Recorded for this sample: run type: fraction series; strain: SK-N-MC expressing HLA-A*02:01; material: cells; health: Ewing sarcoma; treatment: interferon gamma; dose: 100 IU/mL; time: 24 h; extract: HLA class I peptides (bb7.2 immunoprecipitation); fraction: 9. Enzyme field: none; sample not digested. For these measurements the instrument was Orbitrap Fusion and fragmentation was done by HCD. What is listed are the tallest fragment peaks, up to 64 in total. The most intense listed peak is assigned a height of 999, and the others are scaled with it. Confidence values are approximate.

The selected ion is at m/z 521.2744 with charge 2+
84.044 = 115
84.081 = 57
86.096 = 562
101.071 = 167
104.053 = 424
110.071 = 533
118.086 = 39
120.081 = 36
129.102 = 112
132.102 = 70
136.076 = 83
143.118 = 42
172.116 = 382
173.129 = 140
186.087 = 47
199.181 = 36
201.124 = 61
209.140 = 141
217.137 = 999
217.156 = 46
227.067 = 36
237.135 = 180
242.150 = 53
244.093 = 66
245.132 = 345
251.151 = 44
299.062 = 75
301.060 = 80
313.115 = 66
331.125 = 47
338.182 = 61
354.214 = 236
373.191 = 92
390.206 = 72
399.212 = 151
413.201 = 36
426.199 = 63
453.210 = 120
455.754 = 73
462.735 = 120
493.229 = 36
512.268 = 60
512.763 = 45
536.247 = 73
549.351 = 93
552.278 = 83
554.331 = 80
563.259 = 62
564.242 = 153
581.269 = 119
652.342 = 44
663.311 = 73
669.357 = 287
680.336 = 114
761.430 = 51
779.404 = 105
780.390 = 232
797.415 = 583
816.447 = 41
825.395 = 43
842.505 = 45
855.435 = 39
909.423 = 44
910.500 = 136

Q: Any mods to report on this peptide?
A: No modifications to list.

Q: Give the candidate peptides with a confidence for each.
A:
* MLQDSIHVV (0.99)

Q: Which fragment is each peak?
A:
y1	118.09
y2	217.16
y3	354.21
y5	554.33
y6	669.36
y7	797.42
y7^2	399.21
y8	910.50
y8^2	455.75
b2	245.13
b3	373.19
b7	825.40
b7^2	413.20
b8^2	462.74
y7-18	779.40
y7-17	780.39
y7-18^2	390.21
a2	217.14
parent-18^2	512.27
parent-17^2	512.76
int SI-28	173.13
int SI	201.12
int HV-28	209.14
int HV	237.14
int LQ	242.15
int QD	244.09
int IH	251.15
int QDS-18	313.12
int QDS	331.13
int SIH	338.18
int DSIH	453.21
imm Q-17	84.04
imm L/I	86.10
imm Q	101.07
imm M	104.05
imm H	110.07

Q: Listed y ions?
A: y1, y2, y3, y5, y6, y7 and y8.

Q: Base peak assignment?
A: m/z 217.137 is due to a2, that is, the first 2 residues (ML), charge 1+, minus CO.

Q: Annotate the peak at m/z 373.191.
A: m/z 373.191 = b3; the first 3 residues (MLQ), charge 1+.

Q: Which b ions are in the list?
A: b2, b3, b7 and b8.